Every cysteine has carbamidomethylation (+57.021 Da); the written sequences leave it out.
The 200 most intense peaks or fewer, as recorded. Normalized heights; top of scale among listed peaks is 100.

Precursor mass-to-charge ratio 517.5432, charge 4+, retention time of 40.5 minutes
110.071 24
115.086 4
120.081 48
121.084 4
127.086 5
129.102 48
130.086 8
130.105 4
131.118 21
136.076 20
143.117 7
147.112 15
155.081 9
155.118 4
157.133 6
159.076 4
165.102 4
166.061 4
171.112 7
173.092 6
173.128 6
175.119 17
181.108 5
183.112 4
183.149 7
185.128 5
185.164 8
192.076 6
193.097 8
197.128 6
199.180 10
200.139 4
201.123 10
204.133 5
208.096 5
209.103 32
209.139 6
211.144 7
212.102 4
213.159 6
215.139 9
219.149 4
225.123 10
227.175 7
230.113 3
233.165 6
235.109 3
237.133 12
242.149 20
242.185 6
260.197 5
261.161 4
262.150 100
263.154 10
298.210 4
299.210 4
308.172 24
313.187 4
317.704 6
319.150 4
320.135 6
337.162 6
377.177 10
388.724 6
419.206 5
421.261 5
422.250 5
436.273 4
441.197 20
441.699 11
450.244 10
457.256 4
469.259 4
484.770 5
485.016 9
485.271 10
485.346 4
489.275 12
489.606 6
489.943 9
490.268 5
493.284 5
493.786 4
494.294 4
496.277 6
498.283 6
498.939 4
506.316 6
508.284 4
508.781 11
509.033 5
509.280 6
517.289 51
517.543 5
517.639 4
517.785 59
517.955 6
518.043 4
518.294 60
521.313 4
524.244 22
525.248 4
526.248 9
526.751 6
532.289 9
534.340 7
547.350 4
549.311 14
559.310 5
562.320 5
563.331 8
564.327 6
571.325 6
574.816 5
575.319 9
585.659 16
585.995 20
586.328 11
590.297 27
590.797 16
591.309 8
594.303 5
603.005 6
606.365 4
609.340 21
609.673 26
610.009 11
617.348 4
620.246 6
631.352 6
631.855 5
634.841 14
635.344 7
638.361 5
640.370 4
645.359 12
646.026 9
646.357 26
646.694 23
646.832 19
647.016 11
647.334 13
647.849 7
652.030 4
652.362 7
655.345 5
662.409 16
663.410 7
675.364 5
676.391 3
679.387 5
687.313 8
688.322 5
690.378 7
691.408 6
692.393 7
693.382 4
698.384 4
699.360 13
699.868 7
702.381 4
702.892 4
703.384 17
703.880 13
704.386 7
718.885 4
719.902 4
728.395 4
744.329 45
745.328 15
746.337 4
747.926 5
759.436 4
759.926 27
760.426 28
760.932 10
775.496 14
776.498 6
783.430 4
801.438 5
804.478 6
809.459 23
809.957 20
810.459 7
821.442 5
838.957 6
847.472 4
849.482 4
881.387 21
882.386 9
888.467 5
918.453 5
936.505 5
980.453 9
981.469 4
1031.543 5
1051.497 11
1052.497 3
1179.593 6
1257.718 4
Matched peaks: y1+ +R = 175.119, y2+ +S = 262.150, y3+ +D = 377.177, y4+ +F = 524.244, y5+ +Y = 687.313, y6+ +G = 744.329, y7+ +H = 881.387, y7++ = 441.197, y8+ +V = 980.453, y9+ +A = 1051.497, y9++ = 526.248, y10+ +K = 1179.593, y10++ = 590.297, y11++ +I = 646.832, y12++ +L = 703.384, y12+++ = 469.259, y13++ +L = 759.926, y14++ +V = 809.459, y15+++ +H = 585.659, y16+++ +A = 609.340, y16++++ = 457.256, y17+++ +Q = 652.030, b2+ +LQ = 242.149, b3+ +A = 313.187, b4+ +H = 450.244, b5+ +V = 549.311, b15+++ = 564.327, b2-NH3+ = 225.123, b5-NH3+ = 532.289, b8-NH3++ = 436.273, a4+ = 422.250, parent++++ = 517.543, int AV-CO = 143.117, int AV = 171.112, int AH-CO = 181.108, int VL-CO = 185.164, int LL-CO = 199.180, int KA = 200.139, int AH = 209.103, int HV-CO = 209.139, int VL = 213.159, int LL = 227.175, int HV = 237.133, int IK = 242.185, int AHV = 308.172, int QAH = 337.162, H immonium = 110.071, F immonium = 120.081, Y immonium = 136.076, F immonium M+1 = 121.084, y2+ M+1 = 263.154, y7++ M+1 = 441.699, y4+ M+1 = 525.248, y9++ M+1 = 526.751, y15+++ M+1 = 585.995, y15+++ M+2 = 586.328, y10++ M+1 = 590.797, y16+++ M+1 = 609.673, y16+++ M+2 = 610.009, y11++ M+1 = 647.334, y17+++ M+1 = 652.362, y5+ M+1 = 688.322, y12++ M+1 = 703.880, y12++ M+2 = 704.386, y6+ M+1 = 745.328, y6+ M+2 = 746.337, y13++ M+1 = 760.426, y13++ M+2 = 760.932, y14++ M+1 = 809.957, y14++ M+2 = 810.459, y7+ M+1 = 882.386, y9+ M+1 = 1052.497
Peptide: LQAHVLLIKAVHGYFDSR (0.99)
Mods: none | Formula: C96H151N27O24 | Calculated mass: 2066.1425 Da | Precursor error: +0.6 ppm | Share of listed intensity explained: 50% | Backbone bonds with an ion: 17 of 17 | Precursor neutral mass: 2066.144 Da

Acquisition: Sample details: run type: standard. The fragmentation method was HCD. Source: synthetic peptides.